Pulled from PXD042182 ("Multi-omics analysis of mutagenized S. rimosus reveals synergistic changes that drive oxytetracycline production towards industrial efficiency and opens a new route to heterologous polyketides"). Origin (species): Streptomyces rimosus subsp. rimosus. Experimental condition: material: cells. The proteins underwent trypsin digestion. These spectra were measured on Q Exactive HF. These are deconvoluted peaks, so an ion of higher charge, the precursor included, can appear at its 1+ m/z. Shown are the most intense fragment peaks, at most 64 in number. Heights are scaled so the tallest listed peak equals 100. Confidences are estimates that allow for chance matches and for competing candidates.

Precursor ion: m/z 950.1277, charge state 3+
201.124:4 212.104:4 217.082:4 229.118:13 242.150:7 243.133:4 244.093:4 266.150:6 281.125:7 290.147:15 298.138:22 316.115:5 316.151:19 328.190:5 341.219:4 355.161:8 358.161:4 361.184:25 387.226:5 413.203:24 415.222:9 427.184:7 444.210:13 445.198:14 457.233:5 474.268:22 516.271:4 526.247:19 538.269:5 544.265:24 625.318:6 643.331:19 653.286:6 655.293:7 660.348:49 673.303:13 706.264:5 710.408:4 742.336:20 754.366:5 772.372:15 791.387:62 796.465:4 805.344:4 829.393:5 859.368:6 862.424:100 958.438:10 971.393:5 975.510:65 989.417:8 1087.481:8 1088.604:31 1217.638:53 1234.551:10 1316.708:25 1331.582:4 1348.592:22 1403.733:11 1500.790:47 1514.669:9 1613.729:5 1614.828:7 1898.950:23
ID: VSEVEVEGEEFNPSVELLAMWLADR - near certain, 99%
Monoisotopic mass: 2847.3637 Da; Matched intensity: 81%; Bonds covered: 21 of 24; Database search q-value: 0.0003; From protein: Glucose-6-phosphate dehydrogenase subunit (SRIMR7_31465, A0ABY3Z8Q1); Precursor neutral mass: 2847.361 Da; Residues the ladder does not order: V1-E3, D24-R25
Annotation: 862.424 y7 | 975.510 y8 | 791.387 y6 | 1217.638 y10 | 660.348 y5 | 1500.790 y13 | 1088.604 y9 | 361.184 y3 | 1316.708 y11 | 544.265 b5 | 413.203 internal PSVE | 474.268 y4 | 298.138 b3-H2O | 1348.592 b12 | 643.331 b6 | 316.151 b3 | 526.247 b5-H2O | 290.147 y2 | 772.372 b7 | 229.118 internal EV | 1403.733 y12 | 958.438 b9 | 1234.551 b11 | 415.222 b4 | 1514.669 b14-H2O | 1087.481 b10 | 1614.828 y14 | 625.318 b6-H2O | 457.233 internal EVEV | 754.366 b7-H2O | 829.393 b8 | 1613.729 b15-H2O | 316.115 internal EGE | 387.226 a4 | 516.271 a5 | 201.124 internal EV-CO | 358.161 internal EVE | 243.133 internal EL | 212.104 internal NP | 217.082 internal SE